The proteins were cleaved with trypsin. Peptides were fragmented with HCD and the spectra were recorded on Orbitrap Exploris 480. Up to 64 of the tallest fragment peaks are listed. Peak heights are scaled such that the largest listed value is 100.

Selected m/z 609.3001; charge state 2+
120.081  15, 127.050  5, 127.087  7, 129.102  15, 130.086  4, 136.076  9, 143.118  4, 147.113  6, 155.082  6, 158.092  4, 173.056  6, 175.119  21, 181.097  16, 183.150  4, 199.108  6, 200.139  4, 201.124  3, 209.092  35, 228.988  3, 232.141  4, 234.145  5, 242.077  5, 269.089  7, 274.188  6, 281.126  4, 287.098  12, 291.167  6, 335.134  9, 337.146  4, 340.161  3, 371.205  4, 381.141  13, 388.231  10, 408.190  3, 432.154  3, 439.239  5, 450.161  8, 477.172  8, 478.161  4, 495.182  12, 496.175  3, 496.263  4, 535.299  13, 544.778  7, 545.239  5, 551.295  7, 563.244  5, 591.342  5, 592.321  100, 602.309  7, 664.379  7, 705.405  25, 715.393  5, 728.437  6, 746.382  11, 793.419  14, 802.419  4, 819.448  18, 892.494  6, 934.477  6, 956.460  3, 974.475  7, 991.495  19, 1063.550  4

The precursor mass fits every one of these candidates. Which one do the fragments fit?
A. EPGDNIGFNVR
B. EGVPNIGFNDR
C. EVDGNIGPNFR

EPGDNIGFNVR, choice A. The number of matched b and y ions is 10 for A, 2 for B and 2 for C.

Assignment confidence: 0.99
Marked peaks: y1 at 175.119 | y2 at 274.188 | y3 at 388.231 | y4 at 535.299 | y5 at 592.321 | y6 at 705.405 | y7 at 819.448 | y8 at 934.477 | y9 at 991.495 | y10(2+) at 544.778 | y1-17 at 158.092 | y3-17 at 371.205 | y7-17 at 802.419 | y9-17 at 974.475 | b2-18 at 209.092 | b4-18 at 381.141 | b5-18 at 495.182 | a2 at 199.108 | internal-PG-28 at 127.087 | internal-PG at 155.082 | internal-GD at 173.056 | internal-GDN at 287.098 | imm F at 120.081